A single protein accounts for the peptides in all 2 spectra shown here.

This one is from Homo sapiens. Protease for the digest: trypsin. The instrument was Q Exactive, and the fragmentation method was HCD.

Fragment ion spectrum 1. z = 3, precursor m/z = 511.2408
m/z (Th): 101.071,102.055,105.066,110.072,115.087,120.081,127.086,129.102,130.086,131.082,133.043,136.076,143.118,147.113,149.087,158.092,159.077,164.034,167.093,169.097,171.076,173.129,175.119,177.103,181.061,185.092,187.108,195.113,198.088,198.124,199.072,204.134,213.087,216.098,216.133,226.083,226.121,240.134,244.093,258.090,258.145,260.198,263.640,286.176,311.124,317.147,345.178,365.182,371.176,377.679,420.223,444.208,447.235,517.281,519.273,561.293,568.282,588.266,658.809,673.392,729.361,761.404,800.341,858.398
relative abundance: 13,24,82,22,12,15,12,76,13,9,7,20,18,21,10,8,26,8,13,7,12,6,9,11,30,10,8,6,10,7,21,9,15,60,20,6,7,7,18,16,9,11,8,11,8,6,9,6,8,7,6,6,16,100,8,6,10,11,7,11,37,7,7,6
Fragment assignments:
- 147.113: y(1)
- 260.198: y(2)
- 420.223: y(3)
- 517.281: y(4)
- 729.361: y(6)
- 365.182: y(6)^2
- 858.398: y(7)
- 658.809: y(11)^2
- 216.098: b(2)
- 129.102: y(1)-H2O
- 130.086: y(1)-NH3
- 198.088: b(2)-H2O
- 199.072: b(2)-NH3
- 345.178: internal ESK
- 371.176: internal PC[Carbamidomethyl]L
- 101.071: immonium Q
- 102.055: immonium E
- 133.043: immonium C(cam)
Possible sequences:
- SQNESKEPDPC[Carbamidomethyl]LK (prob. 0.99)

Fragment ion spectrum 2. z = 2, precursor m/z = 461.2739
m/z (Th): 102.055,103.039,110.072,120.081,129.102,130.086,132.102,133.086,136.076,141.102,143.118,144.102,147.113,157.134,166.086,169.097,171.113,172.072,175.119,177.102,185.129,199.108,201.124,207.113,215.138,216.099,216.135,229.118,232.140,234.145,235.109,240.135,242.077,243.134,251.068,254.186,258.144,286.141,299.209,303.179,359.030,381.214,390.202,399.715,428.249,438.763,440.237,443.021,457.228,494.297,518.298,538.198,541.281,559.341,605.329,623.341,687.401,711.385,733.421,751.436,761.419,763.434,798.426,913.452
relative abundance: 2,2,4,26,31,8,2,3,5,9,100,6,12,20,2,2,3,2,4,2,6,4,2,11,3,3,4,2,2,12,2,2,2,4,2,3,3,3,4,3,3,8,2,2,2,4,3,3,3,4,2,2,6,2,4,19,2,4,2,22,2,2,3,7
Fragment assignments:
- 147.113: y(1)
- 234.145: y(2)
- 381.214: y(3)
- 494.297: y(4)
- 623.341: y(5)
- 751.436: y(6)
- 171.113: b(1)
- 299.209: b(2)
- 428.249: b(3)
- 129.102: y(1)-H2O
- 130.086: y(1)-NH3
- 216.135: y(2)-H2O
- 605.329: y(5)-H2O
- 733.421: y(6)-H2O
- 143.118: a(1)
- 207.113: internal FS-CO
- 215.138: internal EL-CO
- 235.109: internal FS
- 240.135: internal KE-H2O
- 243.134: internal EL
- 258.144: internal KE
- 390.202: internal ELF
- 518.298: internal KELF
- 102.055: immonium E
- 120.081: immonium F
Possible sequences:
- [Carbamidomethyl]-IKELFSK (prob. 0.90)

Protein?
Serpin B12 (SERPINB12, Q96P63).

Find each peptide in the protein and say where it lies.
SQNESKEPDPCLK (64-76), IKELFSK (170-176).

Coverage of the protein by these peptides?
Covered: 20 of 405 residues = 5%.